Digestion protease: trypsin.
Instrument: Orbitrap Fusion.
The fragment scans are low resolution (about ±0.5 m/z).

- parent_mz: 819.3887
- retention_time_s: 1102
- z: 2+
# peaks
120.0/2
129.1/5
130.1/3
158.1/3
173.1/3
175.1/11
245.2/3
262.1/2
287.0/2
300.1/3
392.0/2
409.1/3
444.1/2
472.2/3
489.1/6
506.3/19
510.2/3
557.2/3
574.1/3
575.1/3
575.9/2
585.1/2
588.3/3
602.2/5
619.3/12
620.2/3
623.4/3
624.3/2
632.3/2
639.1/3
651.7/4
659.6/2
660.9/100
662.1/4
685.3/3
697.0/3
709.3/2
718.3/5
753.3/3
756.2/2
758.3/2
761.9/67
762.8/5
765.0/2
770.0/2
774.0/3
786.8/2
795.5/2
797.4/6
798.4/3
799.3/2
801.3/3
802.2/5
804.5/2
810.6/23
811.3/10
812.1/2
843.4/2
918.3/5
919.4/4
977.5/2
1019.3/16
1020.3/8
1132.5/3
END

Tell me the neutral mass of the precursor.
The neutral mass is 1636.763 Da, from (m/z − 1.00728) × 2.

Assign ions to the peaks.
imm(F) at 120.0, y(1)-NH3 at 158.1, y(1) at 175.1, y(2) at 262.1, b(3)-H2O at 300.1, y(3)-NH3 at 392.0, y(3) at 409.1, b(5)-NH3 at 472.2, b(5) at 489.1, a(6) at 574.1, b(6)-NH3 at 585.1, b(6) at 602.2, y(5) at 619.3, y(5) M+1 at 620.2, y(11)^2 at 660.9, b(7)-H2O at 685.3, y(13)^2 at 761.9, p-H2O^2 at 810.6, y(7)-NH3 at 918.3, y(7)-NH3 M+1 at 919.4, b(9) at 1019.3, b(9) M+1 at 1020.3, y(9)-NH3 at 1132.5

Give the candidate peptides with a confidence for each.
DSDGNITC[Carbamidomethyl]RPIFSR
Estimated probability: 99%